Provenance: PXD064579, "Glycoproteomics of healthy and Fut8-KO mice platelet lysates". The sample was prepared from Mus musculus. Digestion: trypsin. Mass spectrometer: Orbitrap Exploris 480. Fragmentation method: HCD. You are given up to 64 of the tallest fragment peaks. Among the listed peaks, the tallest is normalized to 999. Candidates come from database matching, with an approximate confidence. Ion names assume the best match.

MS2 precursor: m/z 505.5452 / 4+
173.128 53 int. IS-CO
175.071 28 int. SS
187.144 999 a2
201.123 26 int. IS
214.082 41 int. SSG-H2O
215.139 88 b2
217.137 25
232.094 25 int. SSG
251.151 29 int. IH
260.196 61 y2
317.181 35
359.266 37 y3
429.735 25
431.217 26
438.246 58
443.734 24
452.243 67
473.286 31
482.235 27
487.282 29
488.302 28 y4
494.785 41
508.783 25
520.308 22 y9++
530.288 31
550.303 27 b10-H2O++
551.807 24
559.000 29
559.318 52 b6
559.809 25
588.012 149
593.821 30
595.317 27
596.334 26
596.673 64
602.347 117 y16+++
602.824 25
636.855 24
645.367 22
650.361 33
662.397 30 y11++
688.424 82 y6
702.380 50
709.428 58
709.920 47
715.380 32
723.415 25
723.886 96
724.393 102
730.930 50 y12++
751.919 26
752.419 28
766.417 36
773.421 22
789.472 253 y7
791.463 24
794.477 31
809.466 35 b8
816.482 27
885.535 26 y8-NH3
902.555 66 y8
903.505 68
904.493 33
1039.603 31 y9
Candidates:
#1 TISSGIHLK(+43.01)HITSLEVIK - favoured
#2 (+43.01)-TISSGIHLKHITSLEVIK - outside chance
Precursor neutral mass: 2018.152 Da